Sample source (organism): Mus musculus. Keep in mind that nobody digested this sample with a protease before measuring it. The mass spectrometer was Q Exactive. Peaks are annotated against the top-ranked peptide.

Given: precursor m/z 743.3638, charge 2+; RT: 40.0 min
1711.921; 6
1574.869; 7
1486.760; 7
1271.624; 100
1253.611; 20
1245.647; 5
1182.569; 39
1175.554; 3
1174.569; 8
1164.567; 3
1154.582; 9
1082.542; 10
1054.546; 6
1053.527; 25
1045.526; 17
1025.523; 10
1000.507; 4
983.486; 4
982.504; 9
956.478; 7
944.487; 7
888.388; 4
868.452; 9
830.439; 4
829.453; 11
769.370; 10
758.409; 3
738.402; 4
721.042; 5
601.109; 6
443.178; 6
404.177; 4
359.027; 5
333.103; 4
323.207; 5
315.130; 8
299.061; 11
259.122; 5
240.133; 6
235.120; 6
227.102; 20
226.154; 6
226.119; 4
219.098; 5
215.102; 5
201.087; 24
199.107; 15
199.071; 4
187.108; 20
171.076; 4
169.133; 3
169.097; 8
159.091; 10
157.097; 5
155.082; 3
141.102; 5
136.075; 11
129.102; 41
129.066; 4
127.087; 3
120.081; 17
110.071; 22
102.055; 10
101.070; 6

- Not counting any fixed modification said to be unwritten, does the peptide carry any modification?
  No modification to report.

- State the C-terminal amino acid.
  Alanine, i.e. A.

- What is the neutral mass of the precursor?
  1484.713 Da, where the mass equals 2 times (m/z − 1.00728).

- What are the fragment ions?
  219.098 y2 +EA, 404.177 y5 +GGA, 758.409 y8 +RVV, 829.453 y9 +A, 944.487 y10 +D, 1045.526 y11 +T, 1174.569 y12 +E, 1271.624 y13 +P, 215.102 b2 +DV, 983.486 b9, 1082.542 b10 +V, 201.087 y2-H2O, 1253.611 y13-H2O, 187.108 a2, 1054.546 a10, 315.130 int. GGAE, 443.178 int. PETD, 102.055 imm(E)

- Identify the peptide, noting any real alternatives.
  DVPETDARVVGGAEA (prob. 99%)

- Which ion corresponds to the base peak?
  The peak at m/z 1271.624 is the ion y13, which here means the last 13 residues (PETDARVVGGAEA), charge 1+.